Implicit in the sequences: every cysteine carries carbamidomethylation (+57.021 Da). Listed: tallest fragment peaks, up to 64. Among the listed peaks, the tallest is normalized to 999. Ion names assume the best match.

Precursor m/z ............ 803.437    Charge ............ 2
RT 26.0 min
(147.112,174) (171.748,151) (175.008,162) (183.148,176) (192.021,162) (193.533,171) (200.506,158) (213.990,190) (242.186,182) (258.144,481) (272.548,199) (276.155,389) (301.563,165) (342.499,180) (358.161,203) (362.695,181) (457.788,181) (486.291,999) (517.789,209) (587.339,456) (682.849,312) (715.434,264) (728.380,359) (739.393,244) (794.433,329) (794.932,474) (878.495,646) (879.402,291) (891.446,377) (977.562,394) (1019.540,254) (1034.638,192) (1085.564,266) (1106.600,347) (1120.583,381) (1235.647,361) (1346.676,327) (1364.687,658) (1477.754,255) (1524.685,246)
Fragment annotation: [(147.112, "y1 +K"), (276.155, "y2 +E"), (486.291, "y4 +PI"), (587.339, "y5 +T"), (715.434, "y6 +K"), (878.495, "y7 +Y"), (977.562, "y8 +V"), (1106.600, "y9 +E"), (1235.647, "y10 +E"), (1364.687, "y11 +E"), (682.849, "y11++"), (739.393, "y12++ +I"), (242.186, "b2 +KI"), (728.380, "b6"), (891.446, "b7 +Y"), (1019.540, "b8 +K"), (1120.583, "b9 +T"), (258.144, "y2-H2O"), (1346.676, "y11-H2O"), (794.433, "precursor-H2O++"), (794.932, "precursor-NH3++"), (358.161, "int(EEV)")]
ID: KIEEEVYKTPIEK
Match confidence: almost certain
PTMs: none
Calculated mass: 1604.8661 Da
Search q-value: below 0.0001
Organism: Flavobacterium johnsoniae
Precursor neutral mass: 1604.859 Da
Order not shown by the fragments: P10-I11

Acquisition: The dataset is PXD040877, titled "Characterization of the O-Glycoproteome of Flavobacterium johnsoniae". The sample was sourced from Flavobacterium johnsoniae UW101. Sample conditions: strain: UW101; extract: SDS-PAGE gel bands, trypsin digest. Digestion of the proteins employed trypsin. Recorded on Orbitrap Fusion Lumos.